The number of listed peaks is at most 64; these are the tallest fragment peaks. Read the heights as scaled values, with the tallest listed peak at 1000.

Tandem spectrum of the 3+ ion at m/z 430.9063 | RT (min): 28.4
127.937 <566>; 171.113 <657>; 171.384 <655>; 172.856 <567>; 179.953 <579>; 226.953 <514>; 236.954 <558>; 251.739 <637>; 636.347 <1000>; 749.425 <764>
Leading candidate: AVEEIIEKFGR
Confidence in the match: highly likely, 90%
Molecular formula: C58H95N15O18
Calculated monoisotopic mass: 1289.6980 Da
Mass error: -0.7 ppm
Bond coverage: 3 of 10
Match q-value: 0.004
Ion assignments: 171.11 (b2) | 636.35 (y5) | 749.43 (y6)

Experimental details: Organism: Eubacterium maltosivorans. Digest: trypsin. MS2 spectra: HCD, acquired on Orbitrap Exploris 480.